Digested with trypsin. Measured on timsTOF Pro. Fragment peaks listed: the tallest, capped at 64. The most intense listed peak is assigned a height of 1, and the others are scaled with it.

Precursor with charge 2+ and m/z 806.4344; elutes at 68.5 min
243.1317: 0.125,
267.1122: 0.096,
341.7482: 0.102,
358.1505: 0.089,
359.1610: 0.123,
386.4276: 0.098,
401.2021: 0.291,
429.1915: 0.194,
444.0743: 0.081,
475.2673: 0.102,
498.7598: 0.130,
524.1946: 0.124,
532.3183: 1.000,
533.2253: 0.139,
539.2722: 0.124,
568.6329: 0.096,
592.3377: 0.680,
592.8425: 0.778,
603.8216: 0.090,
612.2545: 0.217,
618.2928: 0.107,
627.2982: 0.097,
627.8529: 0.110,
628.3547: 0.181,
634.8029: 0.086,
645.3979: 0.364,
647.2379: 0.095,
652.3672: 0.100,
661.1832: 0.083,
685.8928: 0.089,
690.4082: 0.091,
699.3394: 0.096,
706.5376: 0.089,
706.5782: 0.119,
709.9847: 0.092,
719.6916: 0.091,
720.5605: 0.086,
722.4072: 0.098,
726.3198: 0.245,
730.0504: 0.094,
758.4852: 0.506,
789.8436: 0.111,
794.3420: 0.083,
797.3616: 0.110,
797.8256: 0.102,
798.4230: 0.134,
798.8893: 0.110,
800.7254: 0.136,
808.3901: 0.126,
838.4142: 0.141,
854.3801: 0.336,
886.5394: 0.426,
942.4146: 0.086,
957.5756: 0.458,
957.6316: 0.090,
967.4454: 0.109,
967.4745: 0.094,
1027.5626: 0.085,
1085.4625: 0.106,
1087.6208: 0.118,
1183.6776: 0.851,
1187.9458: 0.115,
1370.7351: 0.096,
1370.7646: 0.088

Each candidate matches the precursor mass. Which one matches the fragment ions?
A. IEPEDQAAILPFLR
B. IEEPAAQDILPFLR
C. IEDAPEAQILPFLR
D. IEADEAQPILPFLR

C, namely IEDAPEAQILPFLR. b and y ions matched: 6 for A, 6 for B, 13 for C and 9 for D.

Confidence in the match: very high
Explained peaks: 532.32 (y(4)), 645.40 (y(5)), 758.49 (y(6)), 886.54 (y(7)), 957.58 (y(8)), 1183.68 (y(10)), 592.34 (y(10)^2), 627.85 (y(11)^2), 243.13 (b(2)), 358.15 (b(3)), 429.19 (b(4)), 726.32 (b(7)), 854.38 (b(8)), 967.47 (b(9)), 539.27 (internal PEAQI), 592.84 (y(10)^2 iso1)